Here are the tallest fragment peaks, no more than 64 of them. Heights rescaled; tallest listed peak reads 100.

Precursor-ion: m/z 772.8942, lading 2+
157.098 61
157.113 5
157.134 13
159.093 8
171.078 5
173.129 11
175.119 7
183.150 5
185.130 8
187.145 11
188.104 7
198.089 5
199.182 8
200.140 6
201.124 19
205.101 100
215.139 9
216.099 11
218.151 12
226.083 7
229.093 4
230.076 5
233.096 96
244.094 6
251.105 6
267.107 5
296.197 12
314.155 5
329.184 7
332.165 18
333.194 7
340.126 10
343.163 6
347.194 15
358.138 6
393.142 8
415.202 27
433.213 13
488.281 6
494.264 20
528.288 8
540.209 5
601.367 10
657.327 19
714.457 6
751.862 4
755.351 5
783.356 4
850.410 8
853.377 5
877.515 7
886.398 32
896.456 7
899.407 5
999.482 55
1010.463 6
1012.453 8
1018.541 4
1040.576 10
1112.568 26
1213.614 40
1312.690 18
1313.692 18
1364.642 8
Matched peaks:
187.145  internal TI-CO
200.140  y2-H2O
201.124  y2-NH3
205.101  a2
215.139  internal TI
218.151  y2
230.076  internal ND
233.096  b2
314.155  b3-H2O
329.184  y3-H2O
332.165  b3
343.163  internal IND
347.194  y3
393.142  internal NDY
415.202  b4-H2O
433.213  b4
494.264  y4
528.288  b5-H2O
540.209  internal NDYF
657.327  y5
886.398  y7
999.482  y8
1112.568  y9
1213.614  y10
1312.690  y11
1313.692  y11+i
First choice: TMVTIINDYFEAK
Confidence in the match: highly likely
Modified residues: none | Calculated monoisotopic mass: 1543.7592 Da | Backbone bonds with an ion: 9 of 12 | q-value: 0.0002 | Stretches of unproven order: T1-M2, N7-D8, A12-K13

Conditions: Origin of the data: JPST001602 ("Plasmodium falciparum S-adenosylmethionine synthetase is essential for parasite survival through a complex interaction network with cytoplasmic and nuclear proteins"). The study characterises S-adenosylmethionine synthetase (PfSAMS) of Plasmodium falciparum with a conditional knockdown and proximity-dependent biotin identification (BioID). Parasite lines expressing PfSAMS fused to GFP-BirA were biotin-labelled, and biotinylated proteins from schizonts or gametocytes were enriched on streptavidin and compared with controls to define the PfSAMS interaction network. Sample conditions: organism: Plasmodium falciparum; strain: NF54; extract: streptavidin pull-down of biotinylated proteins; method: nanoLC-MS/MS Orbitrap Exploris 480 DDA positive mode. Protease for the digest: trypsin. Spectra were acquired by HCD fragmentation.